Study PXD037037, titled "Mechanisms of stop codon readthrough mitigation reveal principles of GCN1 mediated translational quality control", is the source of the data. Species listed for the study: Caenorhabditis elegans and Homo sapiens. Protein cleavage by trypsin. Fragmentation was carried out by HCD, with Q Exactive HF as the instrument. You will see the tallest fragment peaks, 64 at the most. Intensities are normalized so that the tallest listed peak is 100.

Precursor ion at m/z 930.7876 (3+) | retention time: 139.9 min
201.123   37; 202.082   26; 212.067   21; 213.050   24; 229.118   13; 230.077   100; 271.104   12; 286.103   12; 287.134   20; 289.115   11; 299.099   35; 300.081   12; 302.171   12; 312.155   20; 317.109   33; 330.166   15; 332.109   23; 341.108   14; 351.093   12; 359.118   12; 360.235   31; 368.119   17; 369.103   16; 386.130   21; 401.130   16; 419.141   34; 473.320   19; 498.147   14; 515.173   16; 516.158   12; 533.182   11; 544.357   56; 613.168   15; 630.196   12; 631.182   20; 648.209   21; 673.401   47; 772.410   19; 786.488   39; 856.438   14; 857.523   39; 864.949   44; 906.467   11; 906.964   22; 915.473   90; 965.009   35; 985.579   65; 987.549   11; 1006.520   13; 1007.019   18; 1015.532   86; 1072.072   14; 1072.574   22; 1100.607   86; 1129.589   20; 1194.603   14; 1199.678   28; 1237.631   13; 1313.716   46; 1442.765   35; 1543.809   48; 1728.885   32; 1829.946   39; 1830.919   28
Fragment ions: 360.24 = y3; 473.32 = y4; 544.36 = y5; 673.40 = y6; 786.49 = y7; 857.52 = y8; 985.58 = y9; 1100.61 = y10; 1199.68 = y11; 1313.72 = y12; 1442.77 = y13; 1543.81 = y14; 772.41 = y14++; 1728.89 = y16; 864.95 = y16++; 1829.95 = y17; 915.47 = y17++; 965.01 = y18++; 1015.53 = y19++; 1072.07 = y20++; 1129.59 = y21++; 1237.63 = y23++; 230.08 = b2; 317.11 = b3; 533.18 = b5; 648.21 = b6; 856.44 = y16-NH3++; 906.47 = y17-H2O++; 906.96 = y17-NH3++; 1006.52 = y19-H2O++; 1007.02 = y19-NH3++; 212.07 = b2-H2O; 213.05 = b2-NH3; 299.10 = b3-H2O; 300.08 = b3-NH3; 386.13 = b4-H2O; 515.17 = b5-H2O; 516.16 = b5-NH3; 630.20 = b6-H2O; 631.18 = b6-NH3; 202.08 = a2; 289.12 = a3; 201.12 = int. TV; 229.12 = int. DI; 287.13 = int. TGQ; 302.17 = int. TVT; 312.16 = int. DIT-H2O; 330.17 = int. DIT; 332.11 = int. SED; 419.14 = int. SSED; 1072.57 = y20++ M+1
Proposed peptides:
  DNSSEDITVTGQTENVDQALEALRGK [firm]
Molecular formula: C113H188N34O48
Mass error: +3.4 ppm
Bonds covered: 20 of 25
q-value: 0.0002
Organism: Caenorhabditis elegans
Measured neutral mass: 2789.341 Da
Residues whose order the peaks leave open: D1-N2, S4-E5, G11-Q12, R24-K26